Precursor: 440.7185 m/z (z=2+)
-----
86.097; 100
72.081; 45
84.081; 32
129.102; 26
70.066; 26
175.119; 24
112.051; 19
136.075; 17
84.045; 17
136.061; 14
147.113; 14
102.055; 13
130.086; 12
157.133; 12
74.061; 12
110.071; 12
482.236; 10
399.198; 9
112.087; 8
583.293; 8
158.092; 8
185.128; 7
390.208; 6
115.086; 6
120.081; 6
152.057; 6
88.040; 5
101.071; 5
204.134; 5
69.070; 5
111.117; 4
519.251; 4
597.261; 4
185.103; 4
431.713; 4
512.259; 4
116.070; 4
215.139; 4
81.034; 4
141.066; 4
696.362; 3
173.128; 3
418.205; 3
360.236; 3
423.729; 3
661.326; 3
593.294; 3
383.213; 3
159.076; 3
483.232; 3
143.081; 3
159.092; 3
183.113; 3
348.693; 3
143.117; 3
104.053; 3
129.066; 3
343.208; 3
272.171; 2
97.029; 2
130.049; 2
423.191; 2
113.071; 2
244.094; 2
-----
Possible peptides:
1) [+27.9949]-RVDYSGR, probability 0.35
2) anything else, probability 0.65
Neutral mass: 879.422 Da
Labelled peaks:
V immonium: 72.081
D immonium: 88.040
R-NH3 immonium: 112.087
Y immonium: 136.075
y(1)-NH3: 158.092
y(1): 175.119
b(1): 185.103
b(3): 399.198
precursor-H2O 2+: 431.713
y(4): 482.236
y(5): 597.261

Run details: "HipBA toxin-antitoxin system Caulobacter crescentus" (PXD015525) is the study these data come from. The sample under study is from Caulobacter vibrioides NA1000. Sample details: strain: NA1000; material: cells; genotype: wild type; time: exponential phase; medium: PYE; extract: SCX fraction, IMAC phosphopeptide enrichment. The proteins were cleaved with trypsin. Spectra from Q Exactive, fragmentation method HCD.